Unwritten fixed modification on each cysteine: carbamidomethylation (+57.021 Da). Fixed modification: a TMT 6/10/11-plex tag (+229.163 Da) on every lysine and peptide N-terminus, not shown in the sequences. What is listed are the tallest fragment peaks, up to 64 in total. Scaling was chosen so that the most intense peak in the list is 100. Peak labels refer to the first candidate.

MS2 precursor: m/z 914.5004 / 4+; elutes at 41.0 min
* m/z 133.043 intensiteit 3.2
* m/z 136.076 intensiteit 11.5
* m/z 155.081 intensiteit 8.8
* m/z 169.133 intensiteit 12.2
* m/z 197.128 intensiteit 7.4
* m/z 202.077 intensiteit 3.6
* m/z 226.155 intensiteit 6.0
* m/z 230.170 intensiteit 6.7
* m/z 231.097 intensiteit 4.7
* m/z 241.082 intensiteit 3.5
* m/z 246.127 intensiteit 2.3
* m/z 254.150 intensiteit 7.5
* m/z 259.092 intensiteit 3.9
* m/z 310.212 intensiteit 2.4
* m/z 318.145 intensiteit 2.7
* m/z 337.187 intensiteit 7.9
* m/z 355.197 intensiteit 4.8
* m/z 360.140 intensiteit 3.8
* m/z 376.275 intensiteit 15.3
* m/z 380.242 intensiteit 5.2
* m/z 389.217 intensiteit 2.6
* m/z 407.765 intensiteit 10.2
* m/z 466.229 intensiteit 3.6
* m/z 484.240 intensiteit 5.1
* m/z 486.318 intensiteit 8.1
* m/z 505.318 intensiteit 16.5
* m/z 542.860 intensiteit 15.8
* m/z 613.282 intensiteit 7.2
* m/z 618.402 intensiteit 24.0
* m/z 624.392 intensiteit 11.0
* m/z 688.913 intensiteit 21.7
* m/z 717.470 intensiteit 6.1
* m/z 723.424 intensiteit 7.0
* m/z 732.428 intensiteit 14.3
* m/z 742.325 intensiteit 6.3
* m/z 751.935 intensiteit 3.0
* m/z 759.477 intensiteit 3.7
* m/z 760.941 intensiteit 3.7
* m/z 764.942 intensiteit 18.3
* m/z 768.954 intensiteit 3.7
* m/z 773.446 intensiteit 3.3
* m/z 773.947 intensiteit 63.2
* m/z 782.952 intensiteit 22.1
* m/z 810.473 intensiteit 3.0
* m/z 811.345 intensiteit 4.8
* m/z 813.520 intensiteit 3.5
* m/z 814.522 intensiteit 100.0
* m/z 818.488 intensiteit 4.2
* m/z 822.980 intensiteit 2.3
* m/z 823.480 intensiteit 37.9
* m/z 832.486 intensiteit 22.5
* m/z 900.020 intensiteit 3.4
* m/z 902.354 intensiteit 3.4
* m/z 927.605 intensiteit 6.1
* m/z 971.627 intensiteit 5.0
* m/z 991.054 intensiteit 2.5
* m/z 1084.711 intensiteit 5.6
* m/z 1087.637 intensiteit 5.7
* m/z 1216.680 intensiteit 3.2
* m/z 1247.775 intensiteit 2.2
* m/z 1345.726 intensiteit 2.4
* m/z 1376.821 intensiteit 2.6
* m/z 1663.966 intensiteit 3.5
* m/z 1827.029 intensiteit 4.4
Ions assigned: y1 376.275, y2 505.318, y3 618.402, y4 717.470, y5 814.522, y5++ 407.765, y6 927.605, y7 1087.637, y8 1216.680, y9 1345.726, b3 759.477, b3++ 380.242, b5 971.627, b5++ 486.318, b6 1084.711, b6++ 542.860, b7 1247.775, b7++ 624.392, b8 1376.821, b8++ 688.913, b9++ 732.428, b10++ 782.952, b11 1663.966, b11++ 832.486, b12 1827.029, b14++ 991.054, b9-H2O++ 723.424, b10-H2O++ 773.947, b11-H2O++ 823.480, int. PG 155.081, int. PV-CO 169.133, int. PV 197.128, int. TE 231.097, int. EE-H2O 241.082, int. PGV 254.150, int. EE 259.092, int. IPV 310.212, int. YPG 318.145, int. PGVT 355.197, int. TEE 360.140, int. PGVTE 484.240, int. PGVTEE 613.282, imm C(cam) 133.043, imm Y 136.076, whole tag 230.170
Interpretation: KGDIVIYESTVYPGVTEEECIPVLEK 0.99
Molecular formula: C157[13C]12H271N32[15N]3O51S
Matched intensity: 86%
Bonds covered: 19 of 25
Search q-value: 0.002
Measured neutral mass: 3653.972 Da
Stretches of unproven order: K1-D3, I4-V5, P13-G14, V15-E17

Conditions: Taxon: Chryseobacterium sp. P567. Recorded for this sample: strain: WX1; material: cells; time: 24 h; medium: doxycycline degradation medium. Proteolytic enzyme: trypsin. Mass spectrometer: Orbitrap Exploris 480. Fragmentation method: HCD.